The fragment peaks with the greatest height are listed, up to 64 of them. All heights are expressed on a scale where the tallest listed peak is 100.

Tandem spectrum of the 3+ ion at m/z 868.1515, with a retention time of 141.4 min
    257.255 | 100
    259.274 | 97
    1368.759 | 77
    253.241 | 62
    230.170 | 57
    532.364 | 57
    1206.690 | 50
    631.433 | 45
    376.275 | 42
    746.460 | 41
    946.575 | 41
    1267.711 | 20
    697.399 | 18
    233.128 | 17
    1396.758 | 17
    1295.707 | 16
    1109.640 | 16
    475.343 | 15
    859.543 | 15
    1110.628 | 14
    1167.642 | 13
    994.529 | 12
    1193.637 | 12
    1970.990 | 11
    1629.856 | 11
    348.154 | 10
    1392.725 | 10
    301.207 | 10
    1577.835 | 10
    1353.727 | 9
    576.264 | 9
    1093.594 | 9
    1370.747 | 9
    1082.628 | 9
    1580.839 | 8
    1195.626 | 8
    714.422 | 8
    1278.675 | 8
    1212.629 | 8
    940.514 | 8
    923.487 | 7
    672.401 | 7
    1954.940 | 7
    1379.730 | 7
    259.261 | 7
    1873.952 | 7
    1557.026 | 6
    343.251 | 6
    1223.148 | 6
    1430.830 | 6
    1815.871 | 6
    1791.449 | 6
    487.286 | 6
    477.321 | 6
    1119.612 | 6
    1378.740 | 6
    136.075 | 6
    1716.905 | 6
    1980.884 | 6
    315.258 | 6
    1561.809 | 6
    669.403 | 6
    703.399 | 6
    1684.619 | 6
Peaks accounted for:
m/z 376.28: y1
m/z 475.34: y2
m/z 532.36: y3
m/z 631.43: y4
m/z 746.46: y5
m/z 859.54: y6
m/z 946.58: y7
m/z 1109.64: y8
m/z 1206.69: y9
m/z 301.21: b1
m/z 487.29: b2
m/z 714.42: b4
m/z 940.51: b6
m/z 1110.63: b8
m/z 1167.64: b9
m/z 1295.71: b10
m/z 1396.76: b11
m/z 697.40: b4-NH3
m/z 923.49: b6-NH3
m/z 994.53: b7-NH3
m/z 1093.59: b8-NH3
m/z 1278.68: b10-NH3
m/z 1378.74: b11-H2O
m/z 1379.73: b11-NH3
m/z 1082.63: a8
m/z 1267.71: a10
m/z 1368.76: a11
m/z 348.15: internal-PYS
m/z 576.26: internal-PYSLD
m/z 136.08: immonium Y
m/z 230.17: cleaved tag
Leading candidate: (+229.16)-AWARPEAVGQTPYSLDVGVK(+229.16)
Assignment confidence: high, 99%
Formula: C113[13C]8H190N28[15N]2O33 | Theoretical neutral mass: 2601.4321 Da | Precursor error: +0.2 ppm | Backbone bonds with an ion: 16 of 19 | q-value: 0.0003 | Protein: Aminopeptidase (MGAL_10B092216A, A0A8B6HNS1) | Species: Mytilus galloprovincialis

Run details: Source organism: Mytilus galloprovincialis. Proteolysis was carried out with trypsin. Acquisition was done on LTQ Orbitrap Elite.